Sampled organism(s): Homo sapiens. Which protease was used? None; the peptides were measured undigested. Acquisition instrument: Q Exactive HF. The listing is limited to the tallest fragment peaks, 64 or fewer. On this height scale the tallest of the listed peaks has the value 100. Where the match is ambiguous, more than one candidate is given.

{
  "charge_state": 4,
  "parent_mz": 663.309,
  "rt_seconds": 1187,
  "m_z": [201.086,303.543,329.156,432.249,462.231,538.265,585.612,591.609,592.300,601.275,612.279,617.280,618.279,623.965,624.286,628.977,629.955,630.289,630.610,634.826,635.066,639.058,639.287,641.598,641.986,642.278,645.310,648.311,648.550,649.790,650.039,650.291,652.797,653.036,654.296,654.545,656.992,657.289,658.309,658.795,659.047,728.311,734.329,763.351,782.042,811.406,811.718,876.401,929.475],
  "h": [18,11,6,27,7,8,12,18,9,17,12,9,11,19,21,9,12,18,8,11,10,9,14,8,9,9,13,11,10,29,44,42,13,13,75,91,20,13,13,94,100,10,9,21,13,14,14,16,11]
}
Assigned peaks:
| m/z | ion |
|---|---|
| 329.156 | b3 |
| 432.249 | y4 |
| 462.231 | y8²⁺ |
| 591.609 | y15³⁺ |
| 601.275 | y10²⁺ |
| 629.955 | y16³⁺ |
| 630.289 | y16³⁺+i |
| 648.311 | b5 |
| 649.790 | y11-H2O²⁺ |
| 650.291 | y11-H2O²⁺+i |
| 658.795 | y11²⁺ |
| 659.047 | parent-NH3⁴⁺ |
| 728.311 | y12-NH3²⁺ |
| 763.351 | b6 |
Best hit: GRDRYDDRGSRDYDRGYDSRIG
Match probability: 90%
Modifications: none; Theoretical neutral mass: 2649.2029 Da; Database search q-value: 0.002; Observed mass: 2649.207 Da; Residues whose order the peaks leave open: G1-D3, R4-Y5, R8-R11, Y13-D14, R15-D18, S19-G22